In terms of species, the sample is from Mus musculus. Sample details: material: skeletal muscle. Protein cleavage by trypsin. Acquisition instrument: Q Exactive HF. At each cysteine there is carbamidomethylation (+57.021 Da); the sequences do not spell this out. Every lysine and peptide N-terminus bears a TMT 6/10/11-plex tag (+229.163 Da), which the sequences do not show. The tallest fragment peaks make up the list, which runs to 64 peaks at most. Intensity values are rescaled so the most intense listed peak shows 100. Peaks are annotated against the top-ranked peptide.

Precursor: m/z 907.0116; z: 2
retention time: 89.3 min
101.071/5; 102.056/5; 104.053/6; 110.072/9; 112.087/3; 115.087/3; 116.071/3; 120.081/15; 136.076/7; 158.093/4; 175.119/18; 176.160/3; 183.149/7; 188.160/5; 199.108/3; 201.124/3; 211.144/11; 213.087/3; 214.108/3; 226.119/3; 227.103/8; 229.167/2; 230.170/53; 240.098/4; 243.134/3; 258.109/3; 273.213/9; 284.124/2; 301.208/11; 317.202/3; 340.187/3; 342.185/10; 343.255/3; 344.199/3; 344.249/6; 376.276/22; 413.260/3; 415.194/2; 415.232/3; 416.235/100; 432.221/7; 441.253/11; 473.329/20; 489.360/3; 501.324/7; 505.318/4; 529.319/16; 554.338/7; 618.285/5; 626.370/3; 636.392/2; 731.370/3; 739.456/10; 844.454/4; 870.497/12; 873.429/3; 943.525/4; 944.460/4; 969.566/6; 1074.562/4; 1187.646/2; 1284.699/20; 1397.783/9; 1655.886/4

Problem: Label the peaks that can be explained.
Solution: y(1) +R at 175.119, y(3) +QE at 432.221, y(5) +GE at 618.285, y(6) +I at 731.370, y(7) +I at 844.454, y(8) +V at 943.525, y(9) +M at 1074.562, y(10) +L at 1187.646, y(11) +P at 1284.699, y(12) +I at 1397.783, b(1) +A at 301.208, b(2) +D at 416.235, b(3) +I at 529.319, b(4) +P at 626.370, b(5) +L at 739.456, b(6) +M at 870.497, b(7) +V at 969.566, y(1)-NH3 at 158.093, y(3)-NH3 at 415.194, a(1) at 273.213, a(3) at 501.324, internal IP-CO at 183.149, internal IP at 211.144, internal EQ-H2O at 240.098, internal EQ at 258.109, internal PLM at 342.185, internal LMV at 344.199, internal PLMV at 441.253, internal PLMVI at 554.338, immonium Q at 101.071, immonium E at 102.056, immonium M at 104.053, immonium R-NH3 at 112.087, intact tag at 230.170

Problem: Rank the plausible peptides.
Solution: ADIPLMVIIGEQER [99%]

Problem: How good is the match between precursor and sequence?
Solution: Referenced to the computed m/z of 907.0082, the error is +3.8 ppm.